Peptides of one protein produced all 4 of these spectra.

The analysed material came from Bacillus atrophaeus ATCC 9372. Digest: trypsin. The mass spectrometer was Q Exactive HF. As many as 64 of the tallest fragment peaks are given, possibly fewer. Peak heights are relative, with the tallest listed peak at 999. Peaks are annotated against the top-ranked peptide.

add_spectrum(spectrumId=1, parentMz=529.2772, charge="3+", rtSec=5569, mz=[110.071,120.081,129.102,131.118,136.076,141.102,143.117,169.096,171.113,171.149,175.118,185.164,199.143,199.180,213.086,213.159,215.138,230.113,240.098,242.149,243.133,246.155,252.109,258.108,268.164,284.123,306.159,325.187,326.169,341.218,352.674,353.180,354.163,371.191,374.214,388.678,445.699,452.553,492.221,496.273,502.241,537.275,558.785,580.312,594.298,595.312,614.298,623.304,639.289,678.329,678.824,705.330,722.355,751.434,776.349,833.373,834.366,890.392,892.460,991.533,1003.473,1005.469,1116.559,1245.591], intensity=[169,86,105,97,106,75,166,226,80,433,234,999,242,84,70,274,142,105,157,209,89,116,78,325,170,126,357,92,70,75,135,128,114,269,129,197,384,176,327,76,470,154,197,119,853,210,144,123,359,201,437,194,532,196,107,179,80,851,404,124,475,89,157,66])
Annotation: 175.12 is y1+, 306.16 is y2+, 492.22 is y4+, 639.29 is y5+, 776.35 is y6+, 388.68 is y6++, 833.37 is y7+, 890.39 is y8+, 445.70 is y8++, 1003.47 is y9+, 502.24 is y9++, 1116.56 is y10+, 558.79 is y10++, 1245.59 is y11+, 623.30 is y11++, 213.16 is b2+, 341.22 is b3+, 614.30 is y11-H2O++, 678.33 is y12-H2O++, 678.82 is y12-NH3++, 185.16 is a2+, 143.12 is int(LG-CO), 171.11 is int(LG), 215.14 is int(EI-CO), 230.11 is int(QE-CO), 240.10 is int(QE-H2O), 242.15 is int(LQ), 243.13 is int(EI), 252.11 is int(GGH), 258.11 is int(QE), 353.18 is int(LQE-H2O), 371.19 is int(LQE), 110.07 is H immonium, 120.08 is F immonium
Peptide: VLQEILGGHFGEMR 0.99
Likely interfering peptide: VVIDPAVGLQGYQAR, charge 3, m/z 529.30; its peaks: 199.14 is b2+, 246.16 is y2+, 374.21 is y3+, 537.28 is y4+, 594.30 is y5+, 722.36 is y6+, 751.43 is b8+, 892.46 is y8+, 991.53 is y9+

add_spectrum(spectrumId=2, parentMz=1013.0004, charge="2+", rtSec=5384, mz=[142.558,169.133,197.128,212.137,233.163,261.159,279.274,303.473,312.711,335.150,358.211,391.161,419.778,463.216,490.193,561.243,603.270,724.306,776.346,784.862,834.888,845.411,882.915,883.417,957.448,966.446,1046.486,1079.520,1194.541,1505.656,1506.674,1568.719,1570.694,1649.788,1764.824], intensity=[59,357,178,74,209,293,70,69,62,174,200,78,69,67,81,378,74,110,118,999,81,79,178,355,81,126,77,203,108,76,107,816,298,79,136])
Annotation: 335.15 is y2+, 561.24 is y4+, 724.31 is y5+, 966.45 is y7+, 1079.52 is y8+, 1194.54 is y9+, 1568.72 is y12+, 784.86 is y12++, 1764.82 is y14+, 882.92 is y14++, 261.16 is b2+, 358.21 is b3+, 776.35 is y12-NH3++, 1649.79 is y13-H2O+, 233.16 is a2+, 169.13 is int(PV-CO), 197.13 is int(PV), 490.19 is int(PNYD), 603.27 is int(PNYDI), 883.42 is y14++ 13C
Peptide: LFPVPNYDINKYPEC(cam)R 0.99

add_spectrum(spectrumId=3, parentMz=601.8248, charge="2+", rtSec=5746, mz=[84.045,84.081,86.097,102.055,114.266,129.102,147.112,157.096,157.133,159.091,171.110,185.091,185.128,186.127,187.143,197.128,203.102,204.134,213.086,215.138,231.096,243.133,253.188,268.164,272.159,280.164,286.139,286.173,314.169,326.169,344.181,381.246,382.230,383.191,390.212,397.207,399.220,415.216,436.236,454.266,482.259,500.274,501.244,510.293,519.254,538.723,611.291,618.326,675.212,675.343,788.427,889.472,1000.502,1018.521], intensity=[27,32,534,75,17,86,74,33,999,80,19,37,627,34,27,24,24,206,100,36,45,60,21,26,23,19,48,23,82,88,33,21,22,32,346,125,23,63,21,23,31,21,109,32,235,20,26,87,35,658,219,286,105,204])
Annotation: 147.11 is y1+, 204.13 is y2+, 390.21 is y3+, 519.25 is y4+, 618.33 is y5+, 675.34 is y6+, 788.43 is y7+, 889.47 is y8+, 1018.52 is y9+, 185.13 is b2+, 314.17 is b3+, 415.22 is b4+, 129.10 is y1-H2O+, 501.24 is y4-H2O+, 436.24 is y8-H2O++, 1000.50 is y9-H2O+, 397.21 is b4-H2O+, 510.29 is b5-H2O+, 157.13 is a2+, 286.17 is a3+, 157.10 is int(GV), 171.11 is int(LG), 187.14 is int(TL-CO), 197.13 is int(TL-H2O), 203.10 is int(ET-CO), 213.09 is int(ET-H2O), 215.14 is int(TL), 231.10 is int(ET), 243.13 is int(LE), 272.16 is int(TLG), 286.14 is int(GVE), 326.17 is int(LET-H2O), 344.18 is int(LET), 399.22 is int(LGVE), 84.05 is E-H2O immonium, 84.08 is K-NH3 immonium, 86.10 is L/I immonium, 102.06 is E immonium, 159.09 is W immonium
Peptide: ALETLGVEWGK 0.99

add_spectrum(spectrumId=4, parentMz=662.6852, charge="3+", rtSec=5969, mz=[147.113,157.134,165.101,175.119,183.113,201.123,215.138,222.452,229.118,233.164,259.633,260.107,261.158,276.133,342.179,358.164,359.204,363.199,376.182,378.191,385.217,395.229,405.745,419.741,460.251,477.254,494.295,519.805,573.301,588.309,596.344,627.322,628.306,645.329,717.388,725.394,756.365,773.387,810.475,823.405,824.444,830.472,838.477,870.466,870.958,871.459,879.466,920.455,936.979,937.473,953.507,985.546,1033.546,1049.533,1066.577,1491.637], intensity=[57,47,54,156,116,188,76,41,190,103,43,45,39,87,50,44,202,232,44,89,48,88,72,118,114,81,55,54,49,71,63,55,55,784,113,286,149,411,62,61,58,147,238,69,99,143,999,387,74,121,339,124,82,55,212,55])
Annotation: 175.12 is y1+, 359.20 is y3+, 460.25 is y4+, 588.31 is y5+, 645.33 is y6+, 773.39 is y7+, 920.46 is y8+, 1033.55 is y9+, 879.47 is y15++, 936.98 is y16++, 229.12 is b2+, 953.51 is b8+, 477.25 is b8++, 1066.58 is b9+, 342.18 is y3-NH3+, 627.32 is y6-H2O+, 628.31 is y6-NH3+, 756.37 is y7-NH3+, 378.19 is y7-H2O++, 870.47 is y15-H2O++, 870.96 is y15-NH3++, 201.12 is a2+, 233.16 is int(IF-CO), 261.16 is int(IF), 276.13 is int(FQ), 725.39 is int(PTRIQE), 871.46 is y15-NH3++ 13C
Peptide: LDPTRIQEIFQGQTPSR 0.99

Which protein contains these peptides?
CotJC protein (BATR1942_10415, A0ABM5LYM1).

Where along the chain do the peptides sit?
VLQEILGGHFGEMR (24-37), ALETLGVEWGK (192-202), LFPVPNYDINKYPECR (203-218), LDPTRIQEIFQGQTPSR (234-250).

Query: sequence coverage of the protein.
58 of 285 residues covered (20%).